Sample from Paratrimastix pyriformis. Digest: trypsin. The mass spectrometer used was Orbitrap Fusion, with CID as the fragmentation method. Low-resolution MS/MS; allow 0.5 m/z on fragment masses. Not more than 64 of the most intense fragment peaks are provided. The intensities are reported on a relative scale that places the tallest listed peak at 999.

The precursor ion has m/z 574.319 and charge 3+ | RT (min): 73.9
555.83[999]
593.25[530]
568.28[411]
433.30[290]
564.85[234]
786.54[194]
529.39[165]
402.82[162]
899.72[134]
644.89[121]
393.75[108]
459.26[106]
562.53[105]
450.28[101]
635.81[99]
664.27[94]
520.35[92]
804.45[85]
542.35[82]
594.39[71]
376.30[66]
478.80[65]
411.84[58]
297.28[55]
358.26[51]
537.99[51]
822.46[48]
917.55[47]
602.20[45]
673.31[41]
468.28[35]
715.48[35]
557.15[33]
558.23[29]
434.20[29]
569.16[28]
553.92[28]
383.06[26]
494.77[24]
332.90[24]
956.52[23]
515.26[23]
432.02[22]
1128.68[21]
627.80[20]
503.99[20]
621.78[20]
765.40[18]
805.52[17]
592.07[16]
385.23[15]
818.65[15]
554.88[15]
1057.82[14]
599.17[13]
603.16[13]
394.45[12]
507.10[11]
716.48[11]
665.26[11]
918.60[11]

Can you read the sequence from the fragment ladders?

Precursor: m/z 574.319; charge: 3+; neutral mass: 1719.935 Da.

y series | from C-terminus | start H2O + H+ (19.018):
y1 376.30: +357.28 = K(+229.16)
y2 433.30: +57.00 = G
y3 593.25: +159.95 = C(+57.02)
y4 664.27: +71.02 = A
y6 822.46: +158.19 = possibly A + S, or G + T (order not shown)
Spacing between the final y ion and MH+: 898.48 = residues not identified by this step

b-ion series, N-terminus onward, starting at 1.007 (a proton):
b(n) 602.20: +601.19 = maybe W + W, after taking off the terminal +229.16
b(n) 715.48: +113.28 = L/I
b(n) 786.54: +71.06 = A
b(n) 899.72: +113.18 = L/I
b(n) 956.52: +56.80 = G
b(n) 1128.68: +172.16 = possibly A + T, or D + G (order not shown)
Final b -> MH+ less water: 574.25 = residues not identified by this step

Between the cleavages of b 956.52 and y 664.27, by the precursor mass: 101.16 = T

So far the sequence reads [601.19]LALGTAC[+57.0215]GK[+229.1629], with masses in place of the unread parts. L stands for leucine or isoleucine, which have the same mass.

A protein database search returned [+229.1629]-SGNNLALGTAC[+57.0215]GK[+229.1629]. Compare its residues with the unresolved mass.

[+229.1629]-SGNN accounts for the 601.19 gap (calc. 601.302).
Whole peptide: calculated 1719.934 Da, measured 1719.935.

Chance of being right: 0.99
Peak labels: 297.28 y3++ | 332.90 y4++ | 376.30 y1+ | 393.75 b6++ | 402.82 y6-H2O++ | 411.84 y6++ | 433.30 y2+ | 434.20 y2+ M+1 | 450.28 b7++ | 459.26 y7-H2O++ | 468.28 y7++ | 478.80 b8++ | 520.35 b9-H2O++ | 529.39 b9++ | 555.83 b10-H2O++ | 564.85 b10++ | 568.28 precursor-H2O+++ | 593.25 y3+ | 594.39 y3+ M+1 | 602.20 b4+ | 603.16 b4+ M+1 | 635.81 b11-H2O++ | 644.89 b11++ | 664.27 y4+ | 665.26 y4+ M+1 | 673.31 b12++ | 715.48 b5+ | 716.48 b5+ M+1 | 786.54 b6+ | 804.45 y6-H2O+ | 805.52 y6-H2O+ M+1 | 822.46 y6+ | 899.72 b7+ | 917.55 y7-H2O+ | 918.60 y7-H2O+ M+1 | 956.52 b8+ | 1128.68 b10+